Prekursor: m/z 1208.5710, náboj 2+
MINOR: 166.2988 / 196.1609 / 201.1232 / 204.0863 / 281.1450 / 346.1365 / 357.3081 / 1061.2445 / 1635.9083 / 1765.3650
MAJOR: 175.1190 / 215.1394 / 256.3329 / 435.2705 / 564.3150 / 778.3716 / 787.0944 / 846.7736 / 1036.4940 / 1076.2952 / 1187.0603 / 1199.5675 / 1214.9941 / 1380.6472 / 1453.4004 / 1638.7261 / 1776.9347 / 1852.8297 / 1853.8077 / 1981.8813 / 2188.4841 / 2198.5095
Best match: ELLTTMGDRFTDEEVDELFR
How sure: 90%
Modifications: none
Molecular formula: C104H162N26O38S
Monoisotopic mass: 2415.1264 Da
Explained intensity: 57%
Bond coverage: 6 of 19
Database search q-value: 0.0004
Precursor neutral mass: 2415.127 Da
Order not fixed by the main ion series: E1-D8, R9-D12, V15-D16, L18-F19
Peak identities:
175.1190 y1
215.1394 a2
435.2705 y3
564.3150 y4
778.3716 y12 2+
1036.4940 y8
1199.5675 parent-H2O 2+
1380.6472 b12
1638.7261 b14
1852.8297 b16
1981.8813 b17

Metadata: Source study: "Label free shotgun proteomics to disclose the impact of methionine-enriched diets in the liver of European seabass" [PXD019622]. The sample was prepared from Dicentrarchus labrax. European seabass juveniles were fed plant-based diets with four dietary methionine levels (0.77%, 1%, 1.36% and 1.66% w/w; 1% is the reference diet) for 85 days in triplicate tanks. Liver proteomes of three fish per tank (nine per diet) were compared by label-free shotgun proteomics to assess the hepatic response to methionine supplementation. Sample conditions: material: liver; time: 85 days of feeding. Proteins were cut into peptides with trypsin. Mass spectrometer: Q Exactive.